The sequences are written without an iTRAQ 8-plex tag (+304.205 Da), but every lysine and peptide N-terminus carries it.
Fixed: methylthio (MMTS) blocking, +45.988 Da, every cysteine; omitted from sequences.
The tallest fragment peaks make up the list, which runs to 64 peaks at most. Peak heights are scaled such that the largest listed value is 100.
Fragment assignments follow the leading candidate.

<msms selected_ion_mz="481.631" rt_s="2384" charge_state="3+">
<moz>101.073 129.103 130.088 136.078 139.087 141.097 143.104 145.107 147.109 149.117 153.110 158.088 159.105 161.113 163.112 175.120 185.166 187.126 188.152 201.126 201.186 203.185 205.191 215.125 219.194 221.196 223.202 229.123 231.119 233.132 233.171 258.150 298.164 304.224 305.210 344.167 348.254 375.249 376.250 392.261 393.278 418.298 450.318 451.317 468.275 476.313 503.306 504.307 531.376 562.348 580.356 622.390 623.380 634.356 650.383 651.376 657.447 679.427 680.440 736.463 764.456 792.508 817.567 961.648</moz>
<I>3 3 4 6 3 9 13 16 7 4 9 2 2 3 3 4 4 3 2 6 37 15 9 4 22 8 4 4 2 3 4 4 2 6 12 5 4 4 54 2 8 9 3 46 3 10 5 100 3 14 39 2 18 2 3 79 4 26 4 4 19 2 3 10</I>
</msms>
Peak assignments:
  451.317 y1
  580.356 y2
  679.427 y3
  792.508 y4
  376.250 b1
  504.307 b2
  651.376 b3
  764.456 b4
  562.348 y2-H2O
  634.356 b3-NH3
  348.254 a1
  476.313 a2
  623.380 a3
  736.463 a4
  305.210 whole tag
Suggested sequence: AQFLVEK - 99%
Cleavages seen: 6 of 6; Organism: Homo sapiens

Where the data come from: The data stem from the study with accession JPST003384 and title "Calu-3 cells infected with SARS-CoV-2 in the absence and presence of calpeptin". Taxonomy: Homo sapiens. The sample: strain: Calu-3; material: cells. Cleaved with trypsin. These spectra were measured on TripleTOF 5600.